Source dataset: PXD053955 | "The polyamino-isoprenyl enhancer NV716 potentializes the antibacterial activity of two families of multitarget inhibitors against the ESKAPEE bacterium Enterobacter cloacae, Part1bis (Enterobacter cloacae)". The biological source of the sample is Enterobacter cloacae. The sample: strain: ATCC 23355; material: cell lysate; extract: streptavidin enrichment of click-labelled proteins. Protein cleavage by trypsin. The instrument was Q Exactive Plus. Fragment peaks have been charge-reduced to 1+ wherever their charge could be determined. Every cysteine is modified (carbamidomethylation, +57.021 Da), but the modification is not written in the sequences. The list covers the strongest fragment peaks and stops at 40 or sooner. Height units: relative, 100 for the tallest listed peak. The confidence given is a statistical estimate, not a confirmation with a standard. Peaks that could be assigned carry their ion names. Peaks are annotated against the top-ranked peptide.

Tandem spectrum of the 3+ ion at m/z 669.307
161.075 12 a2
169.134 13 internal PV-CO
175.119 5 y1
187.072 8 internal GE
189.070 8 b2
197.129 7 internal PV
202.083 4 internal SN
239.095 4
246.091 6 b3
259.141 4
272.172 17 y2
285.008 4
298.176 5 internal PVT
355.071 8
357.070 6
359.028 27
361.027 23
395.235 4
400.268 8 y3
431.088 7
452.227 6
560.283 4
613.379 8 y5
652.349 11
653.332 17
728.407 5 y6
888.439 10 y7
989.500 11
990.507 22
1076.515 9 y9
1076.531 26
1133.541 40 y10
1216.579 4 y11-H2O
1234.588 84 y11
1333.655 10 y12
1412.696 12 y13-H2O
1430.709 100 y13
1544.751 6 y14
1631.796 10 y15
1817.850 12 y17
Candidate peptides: {"GMGESNPVTGSTCDNVKPR": "high"}
Explained intensity: 69%
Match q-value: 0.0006
Observed mass: 2004.899 Da
Stretches of unproven order: G1-M2, S11-T12, N15-V16